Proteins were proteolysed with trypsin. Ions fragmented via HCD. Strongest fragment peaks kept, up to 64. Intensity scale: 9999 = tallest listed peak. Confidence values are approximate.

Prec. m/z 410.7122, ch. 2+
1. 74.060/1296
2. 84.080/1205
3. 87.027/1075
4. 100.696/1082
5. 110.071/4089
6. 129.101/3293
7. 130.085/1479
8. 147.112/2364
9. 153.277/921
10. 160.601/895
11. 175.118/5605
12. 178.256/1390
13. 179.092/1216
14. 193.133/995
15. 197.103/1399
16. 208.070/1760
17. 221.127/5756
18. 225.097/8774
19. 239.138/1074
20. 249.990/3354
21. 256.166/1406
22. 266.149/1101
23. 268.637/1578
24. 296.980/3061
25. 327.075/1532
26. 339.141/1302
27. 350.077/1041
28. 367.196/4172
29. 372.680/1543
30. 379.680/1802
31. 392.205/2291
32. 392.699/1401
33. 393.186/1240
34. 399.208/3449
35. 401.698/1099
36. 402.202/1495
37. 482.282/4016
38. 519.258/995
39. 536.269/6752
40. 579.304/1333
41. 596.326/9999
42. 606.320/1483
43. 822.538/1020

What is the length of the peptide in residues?
Number of residues: 7.

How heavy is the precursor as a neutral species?
The value is 819.410 Da, the product of (m/z − 1.00728) and 2.

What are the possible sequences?
SHNAHVR - 95%

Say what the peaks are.
110.071 H immonium; 175.118 y1; 197.103 a2; 225.097 b2; 339.141 b3; 367.196 y6 2+; 402.202 p-NH3 2+; 482.282 y4; 579.304 y5-NH3; 596.326 y5